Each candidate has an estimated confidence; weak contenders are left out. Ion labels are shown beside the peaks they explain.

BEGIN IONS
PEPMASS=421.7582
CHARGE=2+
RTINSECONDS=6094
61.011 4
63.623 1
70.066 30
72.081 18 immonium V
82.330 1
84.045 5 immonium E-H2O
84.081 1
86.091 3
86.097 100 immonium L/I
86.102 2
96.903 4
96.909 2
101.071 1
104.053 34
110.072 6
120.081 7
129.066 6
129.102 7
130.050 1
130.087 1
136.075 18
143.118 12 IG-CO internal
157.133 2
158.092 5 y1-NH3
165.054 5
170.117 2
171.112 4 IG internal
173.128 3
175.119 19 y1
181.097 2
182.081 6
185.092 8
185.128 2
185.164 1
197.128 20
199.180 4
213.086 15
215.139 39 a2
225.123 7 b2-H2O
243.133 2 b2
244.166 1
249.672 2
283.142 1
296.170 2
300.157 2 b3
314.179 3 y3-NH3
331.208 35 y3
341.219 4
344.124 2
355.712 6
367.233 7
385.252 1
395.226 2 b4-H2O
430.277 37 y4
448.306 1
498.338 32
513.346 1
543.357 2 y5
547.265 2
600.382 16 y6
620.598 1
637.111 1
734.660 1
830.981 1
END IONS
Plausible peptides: {"EIGLVGVR": "leaning, 70%", "EIGIVGVR": "doubtful, 25%"}
Measured neutral mass: 841.502 Da

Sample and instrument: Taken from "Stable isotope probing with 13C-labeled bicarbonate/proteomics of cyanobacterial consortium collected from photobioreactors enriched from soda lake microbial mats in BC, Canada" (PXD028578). Recorded for this sample: organism: cyanobacterial consortium (Candidatus Phormidium alkaliphilum with heterotrophic bacteria); material: cell pellet; treatment: 13C-bicarbonate (2% 13C); setting: stirred photobioreactor, 16:8 h light:dark. Digestion: trypsin. Instrument: Q Exactive, HCD.